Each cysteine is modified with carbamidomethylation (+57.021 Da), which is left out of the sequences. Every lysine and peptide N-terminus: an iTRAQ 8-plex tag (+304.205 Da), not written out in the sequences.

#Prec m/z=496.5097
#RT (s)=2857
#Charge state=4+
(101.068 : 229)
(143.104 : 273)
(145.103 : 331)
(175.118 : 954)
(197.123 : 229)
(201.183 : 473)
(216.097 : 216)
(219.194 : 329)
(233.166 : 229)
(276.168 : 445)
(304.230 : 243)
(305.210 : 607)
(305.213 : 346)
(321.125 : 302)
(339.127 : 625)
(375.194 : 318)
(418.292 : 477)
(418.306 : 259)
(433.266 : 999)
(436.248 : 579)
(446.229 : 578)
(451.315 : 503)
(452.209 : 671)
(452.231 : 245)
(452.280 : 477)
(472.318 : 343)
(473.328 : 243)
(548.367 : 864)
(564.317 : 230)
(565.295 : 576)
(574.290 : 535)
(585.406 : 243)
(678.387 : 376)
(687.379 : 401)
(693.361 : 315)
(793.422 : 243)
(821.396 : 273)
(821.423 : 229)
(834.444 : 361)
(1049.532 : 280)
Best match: QMEQISQFLQAAER - 99%
PTMs: only the fixed ones
Species: Felis catus
Precursor neutral mass: 1982.010 Da
Residues the ladder does not order: S6-Q7, A12-E13
Peaks accounted for: 175.118 -> y1; 305.210 -> cleaved tag; 375.194 -> y3; 433.266 -> b1; 446.229 -> y4; 564.317 -> b2; 574.290 -> y5; 687.379 -> y6; 693.361 -> b3; 821.423 -> b4; 834.444 -> y7; 1049.532 -> y9

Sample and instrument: Organism of origin: Felis catus. Conditions of this sample: time: 7 days post-infection. Digestion was done with trypsin. Instrument | TripleTOF 5600.